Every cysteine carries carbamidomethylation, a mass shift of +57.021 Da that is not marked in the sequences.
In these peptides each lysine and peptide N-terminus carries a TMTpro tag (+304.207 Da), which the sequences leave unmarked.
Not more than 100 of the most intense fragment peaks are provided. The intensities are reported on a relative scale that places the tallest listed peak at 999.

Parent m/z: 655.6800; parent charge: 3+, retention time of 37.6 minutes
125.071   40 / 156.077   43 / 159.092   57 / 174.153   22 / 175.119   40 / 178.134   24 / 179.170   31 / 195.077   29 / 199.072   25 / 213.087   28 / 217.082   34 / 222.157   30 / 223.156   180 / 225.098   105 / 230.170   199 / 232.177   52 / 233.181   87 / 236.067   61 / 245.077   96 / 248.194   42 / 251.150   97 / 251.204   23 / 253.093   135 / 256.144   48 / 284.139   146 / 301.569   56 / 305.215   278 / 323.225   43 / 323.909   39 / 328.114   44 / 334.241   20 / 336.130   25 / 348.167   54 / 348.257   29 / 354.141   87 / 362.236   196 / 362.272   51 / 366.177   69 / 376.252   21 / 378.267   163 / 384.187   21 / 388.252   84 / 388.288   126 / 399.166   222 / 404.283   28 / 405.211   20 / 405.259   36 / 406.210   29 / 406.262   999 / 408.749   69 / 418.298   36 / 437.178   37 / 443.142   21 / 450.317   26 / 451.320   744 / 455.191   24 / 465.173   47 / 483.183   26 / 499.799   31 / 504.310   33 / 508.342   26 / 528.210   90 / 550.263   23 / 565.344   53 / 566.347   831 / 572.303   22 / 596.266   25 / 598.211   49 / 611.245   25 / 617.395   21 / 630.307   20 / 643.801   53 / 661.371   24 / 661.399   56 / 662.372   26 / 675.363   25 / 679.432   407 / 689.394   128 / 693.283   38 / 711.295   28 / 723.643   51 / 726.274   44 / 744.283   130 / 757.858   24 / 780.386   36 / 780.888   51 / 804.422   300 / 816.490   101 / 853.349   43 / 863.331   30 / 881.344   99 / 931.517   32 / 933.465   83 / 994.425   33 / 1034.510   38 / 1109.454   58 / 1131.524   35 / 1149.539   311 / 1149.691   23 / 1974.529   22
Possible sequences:
  TPWDETDHIDK (confidence 99%)
Modifications: only the fixed ones
Chemical formula: C75[13C]14H135N17[15N]4O28
Error: +2.3 ppm
Intensity explained: 70%
Bonds covered: 9 of 10
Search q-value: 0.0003
Protein: Rho GTPase-activating protein 5 (Arhgap5, A6HBI5)
Residues whose order the peaks leave open: P2-W3
Assignments: 159.092 -> imm(W) | 199.072 -> TD-H2O internal | 217.082 -> TD internal | 223.156 -> HI-CO internal | 225.098 -> DH-CO internal | 245.077 -> DE internal | 251.150 -> HI internal | 253.093 -> DH internal | 256.144 -> PW-CO internal | 284.139 -> PW internal | 305.215 -> intact tag | 336.130 -> TDH-H2O internal | 354.141 -> TDH internal | 366.177 -> DHI internal | 378.267 -> a(1) | 399.166 -> PWD internal | 406.262 -> b(1) | 408.749 -> y(4)^2 | 451.320 -> y(1) | 483.183 -> ETDH internal | 528.210 -> PWDE internal | 566.347 -> y(2) | 572.303 -> y(7)-H2O^2 | 630.307 -> y(8)-NH3^2 | 643.801 -> b(8)^2 | 661.399 -> a(3) | 679.432 -> y(3) | 689.394 -> b(3) | 744.283 -> PWDETD internal | 757.858 -> b(10)^2 | 780.386 -> y(10)^2 | 780.888 -> y(10)^2 M+1 | 804.422 -> b(4) | 816.490 -> y(4) | 931.517 -> y(5) | 933.465 -> b(5) | 1034.510 -> b(6) | 1131.524 -> b(7)-H2O | 1149.539 -> b(7)

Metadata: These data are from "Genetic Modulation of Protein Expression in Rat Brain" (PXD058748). The sample originates from Rattus norvegicus. The sample: material: whole brain. The protease here was trypsin. Which instrument and fragmentation? Orbitrap Fusion and HCD.